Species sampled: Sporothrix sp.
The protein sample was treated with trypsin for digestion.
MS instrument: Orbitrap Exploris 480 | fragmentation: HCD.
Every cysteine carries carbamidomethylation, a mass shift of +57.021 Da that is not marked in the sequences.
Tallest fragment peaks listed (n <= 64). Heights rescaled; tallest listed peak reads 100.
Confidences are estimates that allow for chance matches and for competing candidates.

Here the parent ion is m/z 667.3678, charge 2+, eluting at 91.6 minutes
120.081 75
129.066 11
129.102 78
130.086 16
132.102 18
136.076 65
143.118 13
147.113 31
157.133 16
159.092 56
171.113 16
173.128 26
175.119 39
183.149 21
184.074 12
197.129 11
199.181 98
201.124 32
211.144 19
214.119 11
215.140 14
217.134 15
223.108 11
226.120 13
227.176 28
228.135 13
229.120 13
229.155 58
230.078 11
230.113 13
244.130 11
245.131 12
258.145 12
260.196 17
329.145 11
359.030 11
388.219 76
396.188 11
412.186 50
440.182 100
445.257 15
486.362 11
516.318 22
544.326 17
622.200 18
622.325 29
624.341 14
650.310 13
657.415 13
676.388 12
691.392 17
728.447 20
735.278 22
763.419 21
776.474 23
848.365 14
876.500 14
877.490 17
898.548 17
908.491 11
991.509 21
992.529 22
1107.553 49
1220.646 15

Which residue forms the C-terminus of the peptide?
That is lysine (K).

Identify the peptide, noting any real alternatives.
ILDDEFDLIIK [high]

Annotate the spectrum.
120.081: imm. F
129.102: y1-H2O
130.086: y1-NH3
147.113: y1
199.181: a2
227.176: b2
260.196: y2
486.362: y4
848.365: b7
877.490: y7
992.529: y8
1107.553: y9
1220.646: y10